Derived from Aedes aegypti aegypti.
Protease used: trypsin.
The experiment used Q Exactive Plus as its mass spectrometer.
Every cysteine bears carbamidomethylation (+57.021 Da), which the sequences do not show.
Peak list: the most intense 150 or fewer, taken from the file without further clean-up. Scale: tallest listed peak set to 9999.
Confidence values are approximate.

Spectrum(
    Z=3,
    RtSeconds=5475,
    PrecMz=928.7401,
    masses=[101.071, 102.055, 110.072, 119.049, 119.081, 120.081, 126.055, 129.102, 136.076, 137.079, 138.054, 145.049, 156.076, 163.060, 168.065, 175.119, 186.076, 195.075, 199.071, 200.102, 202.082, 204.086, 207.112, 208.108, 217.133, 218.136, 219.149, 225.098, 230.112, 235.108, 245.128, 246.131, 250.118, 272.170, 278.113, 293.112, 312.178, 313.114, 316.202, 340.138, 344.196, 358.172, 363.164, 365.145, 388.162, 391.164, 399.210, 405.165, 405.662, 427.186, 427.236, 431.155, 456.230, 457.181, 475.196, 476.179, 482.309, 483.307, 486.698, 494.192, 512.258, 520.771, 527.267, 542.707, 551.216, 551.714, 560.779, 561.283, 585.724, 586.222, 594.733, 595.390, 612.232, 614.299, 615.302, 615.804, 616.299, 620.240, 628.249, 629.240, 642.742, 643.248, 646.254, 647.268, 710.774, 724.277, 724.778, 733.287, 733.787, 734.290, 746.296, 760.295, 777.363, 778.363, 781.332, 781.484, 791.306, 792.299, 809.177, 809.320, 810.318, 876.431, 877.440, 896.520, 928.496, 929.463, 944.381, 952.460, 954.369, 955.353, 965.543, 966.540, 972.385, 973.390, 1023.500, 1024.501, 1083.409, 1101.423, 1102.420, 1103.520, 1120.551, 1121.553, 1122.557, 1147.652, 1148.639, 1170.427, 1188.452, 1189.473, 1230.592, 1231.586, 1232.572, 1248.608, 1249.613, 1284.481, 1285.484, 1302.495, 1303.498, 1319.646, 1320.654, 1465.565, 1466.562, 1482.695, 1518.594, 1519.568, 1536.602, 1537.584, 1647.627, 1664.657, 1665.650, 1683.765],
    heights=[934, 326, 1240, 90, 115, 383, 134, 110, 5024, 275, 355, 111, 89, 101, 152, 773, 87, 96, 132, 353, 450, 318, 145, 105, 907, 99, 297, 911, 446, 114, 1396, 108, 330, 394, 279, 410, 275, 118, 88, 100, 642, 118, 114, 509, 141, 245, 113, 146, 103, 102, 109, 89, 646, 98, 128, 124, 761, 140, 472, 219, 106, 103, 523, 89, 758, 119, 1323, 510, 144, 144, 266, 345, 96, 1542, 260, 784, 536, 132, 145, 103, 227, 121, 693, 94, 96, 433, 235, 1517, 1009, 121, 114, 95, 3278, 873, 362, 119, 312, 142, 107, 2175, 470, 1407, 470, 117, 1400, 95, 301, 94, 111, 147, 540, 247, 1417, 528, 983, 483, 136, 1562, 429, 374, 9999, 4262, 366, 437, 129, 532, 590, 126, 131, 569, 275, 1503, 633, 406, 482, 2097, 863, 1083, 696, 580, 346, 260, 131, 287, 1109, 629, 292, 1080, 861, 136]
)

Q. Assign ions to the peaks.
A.
175.119: y1 +R
312.178: y2 +H
399.210: y3 +S
456.230: y4 +G
527.267: y5 +A
614.299: y6 +S
777.363: y7 +Y
876.431: y8 +V
1023.500: y9 +F
512.258: y9^2+
1120.551: y10 +P
560.779: y10^2+
1248.608: y11 +Q
1319.646: y12 +A
225.098: b2 +HS
388.162: b3 +Y
475.196: b4 +S
646.254: b6 +GN
809.320: b7 +Y
405.165: b7^2+
972.385: b8 +Y
486.698: b8^2+
1101.423: b9 +E
551.216: b9^2+
1188.452: b10 +S
594.733: b10^2+
1302.495: b11 +N
1465.565: b12 +Y
733.287: b12^2+
1536.602: b13 +A
1664.657: b14 +Q
1103.520: y10-NH3
1230.592: y11-H2O
1231.586: y11-NH3
615.804: y11-H2O^2+
457.181: b4-H2O
628.249: b6-H2O
791.306: b7-H2O
792.299: b7-NH3
954.369: b8-H2O
955.353: b8-NH3
1083.409: b9-H2O
542.707: b9-NH3^2+
585.724: b10-H2O^2+
586.222: b10-NH3^2+
1284.481: b11-H2O
1285.484: b11-NH3
642.742: b11-H2O^2+
724.277: b12-H2O^2+
1518.594: b13-H2O
1519.568: b13-NH3
760.295: b13-NH3^2+
1647.627: b14-NH3
200.102: AQ internal
202.082: SN internal
207.112: YA-CO internal
217.133: PF-CO internal
235.108: YA internal
245.128: PF internal
250.118: NY-CO internal
278.113: NY internal
293.112: YE internal
344.196: PFV internal
363.164: YAQ internal
365.145: SNY internal
101.071: imm. Q
102.055: imm. E
110.072: imm. H
120.081: imm. F
136.076: imm. Y
137.079: imm. Y 13C
218.136: PF-CO internal 13C
246.131: PF internal 13C
551.714: b9^2+ 13C
561.283: y10^2+ 13C
615.302: y6 13C
643.248: b11-H2O^2+ 13C
724.778: b12-H2O^2+ 13C
733.787: b12^2+ 13C
734.290: b12^2+ 13C2
778.363: y7 13C
810.318: b7 13C
877.440: y8 13C
973.390: b8 13C
1024.501: y9 13C
1102.420: b9 13C
1121.553: y10 13C
1122.557: y10 13C2
1249.613: y11 13C
1303.498: b11 13C
1320.654: y12 13C
1466.562: b12 13C
1665.650: b14 13C

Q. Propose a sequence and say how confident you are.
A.
1) HSYSGNYYESNYAQPFVYSAGSHR	confident

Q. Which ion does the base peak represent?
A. The identity of the m/z 1120.551 peak is y10: the last 10 residues (PFVYSAGSHR), charge 1+.

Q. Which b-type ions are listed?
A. b2, b3, b4, b6, b7, b8, b9, b10, b11, b12, b13 and b14.